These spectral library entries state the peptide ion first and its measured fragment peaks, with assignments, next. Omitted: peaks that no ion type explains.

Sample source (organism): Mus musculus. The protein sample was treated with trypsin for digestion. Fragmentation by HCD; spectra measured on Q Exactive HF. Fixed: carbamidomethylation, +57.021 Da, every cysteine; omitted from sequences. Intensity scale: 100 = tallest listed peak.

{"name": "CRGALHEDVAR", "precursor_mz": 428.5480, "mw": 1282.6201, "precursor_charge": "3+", "msms": [[101.071, 3, "internal GA-CO"], [102.055, 15, "immonium E"], [110.072, 100, "immonium H"], [112.087, 4, "immonium R-NH3"], [129.066, 3, "internal GA"], [157.109, 3, "y_1-H2O"], [158.092, 4, "y_1-NH3"], [175.119, 20, "y_1"], [229.129, 4, "y_2-NH3"], [246.156, 4, "y_2"], [267.108, 2, "internal HE"], [300.111, 2, "b_2-NH3"], [339.165, 2, "b_6-H2O^2"], [344.144, 2, "internal EDV"], [345.224, 22, "y_3"], [348.174, 7, "b_6^2"], [363.680, 6, "y_6^2"], [412.694, 2, "b_7^2"], [417.201, 5, "a_4"], [445.196, 12, "b_4"], [460.251, 31, "y_4"], [470.210, 3, "b_8^2"], [530.286, 23, "a_5"], [541.255, 2, "b_5-NH3"], [558.280, 56, "b_5"], [571.282, 5, "y_5-H2O"], [572.273, 2, "y_5-NH3"], [589.294, 48, "y_5"], [695.342, 3, "b_6"], [726.355, 6, "y_6"]]}
Match confidence: very strong

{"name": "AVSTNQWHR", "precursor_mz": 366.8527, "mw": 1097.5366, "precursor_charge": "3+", "msms": [[101.071, 6, "immonium Q"], [110.071, 14, "immonium H"], [112.087, 5, "immonium R-NH3"], [143.118, 100, "a_2"], [158.092, 3, "y_1-NH3"], [159.091, 4, "immonium W"], [161.092, 13, "internal ST-CO"], [171.076, 5, "internal ST-H2O"], [171.112, 17, "b_2"], [175.118, 43, "y_1"], [189.086, 10, "internal ST"], [243.107, 5, "internal NQ"], [312.176, 22, "y_2"], [431.189, 3, "internal STNQ"], [498.258, 18, "y_3"], [609.291, 3, "y_4-NH3"], [626.312, 14, "y_4"], [723.326, 5, "y_5-NH3"], [740.354, 22, "y_5"], [841.392, 3, "y_6"]]}
Match confidence: very strong

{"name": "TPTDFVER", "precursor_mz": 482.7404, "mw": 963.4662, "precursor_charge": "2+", "msms": [[102.055, 17, "immonium E"], [120.081, 29, "immonium F"], [171.113, 68, "a_2"], [175.119, 67, "y_1"], [199.107, 52, "b_2"], [304.161, 14, "y_2"], [403.231, 18, "y_3"], [432.217, 16, "y_7^2"], [550.297, 54, "y_4"], [665.323, 58, "y_5"], [766.371, 100, "y_6"], [863.426, 50, "y_7"]]}
Match confidence: very strong